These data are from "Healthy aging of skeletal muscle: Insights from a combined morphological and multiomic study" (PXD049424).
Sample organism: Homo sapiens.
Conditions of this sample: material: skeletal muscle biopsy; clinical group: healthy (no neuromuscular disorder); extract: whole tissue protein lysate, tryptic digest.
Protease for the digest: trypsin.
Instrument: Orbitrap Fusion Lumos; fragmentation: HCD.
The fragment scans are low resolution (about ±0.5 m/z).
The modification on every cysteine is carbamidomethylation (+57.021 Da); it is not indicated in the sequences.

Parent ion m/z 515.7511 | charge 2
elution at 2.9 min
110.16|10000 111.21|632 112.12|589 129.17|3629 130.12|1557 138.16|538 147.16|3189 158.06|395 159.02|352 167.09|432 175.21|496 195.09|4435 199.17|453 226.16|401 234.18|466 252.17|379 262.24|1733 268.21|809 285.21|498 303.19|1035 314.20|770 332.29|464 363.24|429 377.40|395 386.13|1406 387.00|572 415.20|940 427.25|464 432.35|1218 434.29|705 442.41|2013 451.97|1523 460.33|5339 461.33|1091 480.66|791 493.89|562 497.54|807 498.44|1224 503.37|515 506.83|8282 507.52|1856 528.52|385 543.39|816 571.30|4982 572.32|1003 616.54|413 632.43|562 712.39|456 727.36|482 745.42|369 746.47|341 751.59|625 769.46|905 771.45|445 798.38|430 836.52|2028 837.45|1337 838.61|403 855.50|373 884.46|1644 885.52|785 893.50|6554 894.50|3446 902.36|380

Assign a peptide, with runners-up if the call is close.
HGGYK(fo)PTDK - high

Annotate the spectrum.
129.17 -> y_1-H2O, 147.16 -> y_1, 167.09 -> a_2, 195.09 -> b_2, 234.18 -> b_3-H2O, 252.17 -> b_3, 262.24 -> y_2, 363.24 -> y_3, 415.20 -> b_4, 460.33 -> y_4, 461.33 -> y_4 isotope, 506.83 -> prec-H2O++, 571.30 -> b_5, 572.32 -> b_5 isotope, 769.46 -> b_7, 836.52 -> y_7, 837.45 -> y_7 isotope, 884.46 -> b_8, 885.52 -> b_8 isotope, 893.50 -> y_8, 894.50 -> y_8 isotope

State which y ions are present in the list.
y1, y2, y3, y4, y7 and y8.

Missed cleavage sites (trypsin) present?
Zero.

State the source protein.
Creatine kinase M-type (CKM, P06732), residues 97 to 105.